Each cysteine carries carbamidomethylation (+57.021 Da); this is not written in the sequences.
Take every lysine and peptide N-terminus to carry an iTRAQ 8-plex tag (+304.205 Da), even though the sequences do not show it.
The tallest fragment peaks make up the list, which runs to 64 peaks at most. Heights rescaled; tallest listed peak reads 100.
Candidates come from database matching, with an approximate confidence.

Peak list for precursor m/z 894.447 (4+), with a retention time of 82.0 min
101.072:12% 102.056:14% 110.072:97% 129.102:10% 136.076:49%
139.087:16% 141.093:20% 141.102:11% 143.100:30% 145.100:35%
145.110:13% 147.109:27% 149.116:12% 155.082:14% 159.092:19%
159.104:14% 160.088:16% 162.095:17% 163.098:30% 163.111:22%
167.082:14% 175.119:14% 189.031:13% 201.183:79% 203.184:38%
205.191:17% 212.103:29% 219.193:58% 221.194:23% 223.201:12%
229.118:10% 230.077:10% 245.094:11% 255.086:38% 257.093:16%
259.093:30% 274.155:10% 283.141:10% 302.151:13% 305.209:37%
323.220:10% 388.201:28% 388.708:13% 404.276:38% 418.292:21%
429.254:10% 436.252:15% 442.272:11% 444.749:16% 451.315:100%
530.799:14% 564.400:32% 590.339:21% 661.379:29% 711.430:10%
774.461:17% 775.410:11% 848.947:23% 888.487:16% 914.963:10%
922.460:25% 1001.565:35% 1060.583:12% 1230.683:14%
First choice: HFADLLPGFLQAVNDSCYQNDDSVLK [about even, 60%]; alternatively something unlisted [about even, 40%]
Observed mass: 3573.759 Da
Assigned peaks:
101.07  imm. Q
110.07  imm. H
136.08  imm. Y
302.15  internal PGF
388.20  b4²⁺
442.27  b1
444.75  b5²⁺
451.32  y1
564.40  y2
775.41  b4
888.49  b5
1001.57  b6

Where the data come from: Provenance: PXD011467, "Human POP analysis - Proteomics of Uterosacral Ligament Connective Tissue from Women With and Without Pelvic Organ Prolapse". Species sampled: Homo sapiens. The sample: material: uterosacral ligament connective tissue. Enzyme used for proteolysis: trypsin. Measured on Q Exactive.